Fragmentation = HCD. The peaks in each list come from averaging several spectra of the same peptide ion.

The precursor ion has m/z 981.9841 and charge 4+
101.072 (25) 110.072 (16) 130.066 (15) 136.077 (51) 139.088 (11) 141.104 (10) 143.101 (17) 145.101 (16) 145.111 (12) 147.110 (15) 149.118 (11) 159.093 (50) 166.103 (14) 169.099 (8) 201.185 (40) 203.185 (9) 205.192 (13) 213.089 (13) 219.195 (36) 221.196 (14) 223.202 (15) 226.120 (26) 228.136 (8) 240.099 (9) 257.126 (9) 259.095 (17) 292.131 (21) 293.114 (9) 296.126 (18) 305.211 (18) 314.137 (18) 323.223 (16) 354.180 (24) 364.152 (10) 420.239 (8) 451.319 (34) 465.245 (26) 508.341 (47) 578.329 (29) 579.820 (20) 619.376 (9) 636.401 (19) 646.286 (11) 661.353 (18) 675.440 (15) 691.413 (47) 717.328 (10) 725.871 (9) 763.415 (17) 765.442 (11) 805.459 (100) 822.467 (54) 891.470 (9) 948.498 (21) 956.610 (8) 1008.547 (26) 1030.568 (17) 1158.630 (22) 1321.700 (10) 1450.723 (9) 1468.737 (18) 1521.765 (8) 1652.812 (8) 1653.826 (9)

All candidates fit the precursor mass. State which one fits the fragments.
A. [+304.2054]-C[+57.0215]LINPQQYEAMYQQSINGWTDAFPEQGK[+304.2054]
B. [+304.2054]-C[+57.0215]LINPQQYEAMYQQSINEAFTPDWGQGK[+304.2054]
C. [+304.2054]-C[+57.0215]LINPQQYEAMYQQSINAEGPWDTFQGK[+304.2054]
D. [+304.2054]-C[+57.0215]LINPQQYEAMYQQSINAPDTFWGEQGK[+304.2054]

Option D.

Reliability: very high
Explained peaks: 805.459 is b4 | 822.467 is y5 | 136.077 is imm Y | 159.093 is imm W | 508.341 is y2 | 691.413 is b3 | 451.319 is y1 | 578.329 is b2 | 1008.547 is y6 | 226.120 is internal-PQ | 465.245 is b1 | 101.072 is imm Q | 354.180 is internal-PQQ | 1158.630 is b7 | 292.131 is internal-QY | 636.401 is y3 | 314.137 is internal-PDT | 305.211 is whole tag | 1468.737 is y10 | 296.126 is internal-PDT-H2O | 1030.568 is b6 | 213.089 is internal-PD | 765.442 is y4 | 646.286 is internal-PQQYE | 141.104 is internal-AP-CO | 1321.700 is b8 | 364.152 is internal-YEA | 717.328 is internal-PQQYEA | 1653.826 is y12 | 257.126 is internal-QQ | 293.114 is internal-YE | 725.871 is y10-H2O^2+ | 1450.723 is b9 | 619.376 is y3-NH3 | 1521.765 is b10 | 1652.812 is b11 | 169.099 is internal-AP | 228.136 is internal-IN